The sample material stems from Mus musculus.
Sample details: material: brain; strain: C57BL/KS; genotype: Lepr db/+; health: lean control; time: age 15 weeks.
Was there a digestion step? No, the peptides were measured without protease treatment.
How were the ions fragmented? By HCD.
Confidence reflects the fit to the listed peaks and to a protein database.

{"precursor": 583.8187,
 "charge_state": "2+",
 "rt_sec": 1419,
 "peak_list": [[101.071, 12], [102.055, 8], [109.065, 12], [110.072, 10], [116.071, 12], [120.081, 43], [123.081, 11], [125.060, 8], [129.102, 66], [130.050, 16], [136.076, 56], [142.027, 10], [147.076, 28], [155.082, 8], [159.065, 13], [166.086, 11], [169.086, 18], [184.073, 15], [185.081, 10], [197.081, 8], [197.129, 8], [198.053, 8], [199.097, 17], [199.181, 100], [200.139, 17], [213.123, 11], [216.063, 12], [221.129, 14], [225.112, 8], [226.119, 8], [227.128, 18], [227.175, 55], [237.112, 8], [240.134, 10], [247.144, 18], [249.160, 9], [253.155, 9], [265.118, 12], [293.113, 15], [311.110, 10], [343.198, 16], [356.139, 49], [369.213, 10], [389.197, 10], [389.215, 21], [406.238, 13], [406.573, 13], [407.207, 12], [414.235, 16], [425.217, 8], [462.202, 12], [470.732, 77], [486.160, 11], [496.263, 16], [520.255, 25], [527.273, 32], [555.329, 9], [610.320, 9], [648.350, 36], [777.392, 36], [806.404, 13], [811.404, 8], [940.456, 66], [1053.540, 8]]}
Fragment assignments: {"147.076": "y1", "389.215": "y4", "520.255": "y5", "648.350": "y6", "777.392": "y7", "389.197": "y7++", "940.456": "y8", "470.732": "y8++", "1053.540": "y9", "527.273": "y9++", "227.175": "b2", "130.050": "y1-NH3", "199.181": "a2", "265.118": "internal YE-CO", "293.113": "internal YE", "101.071": "Imm-Q", "102.055": "Imm-E", "136.076": "Imm-Y"}
Rank 1: LLYEKMKGGQ
Reliability: very high, 99%
Elemental formula: C52H87N13O15S
Calculated mass: 1165.6165 Da
Explained intensity: 48%
Source protein: Neuroendocrine protein 7B2 (Scg5, P12961)
Species: Mus musculus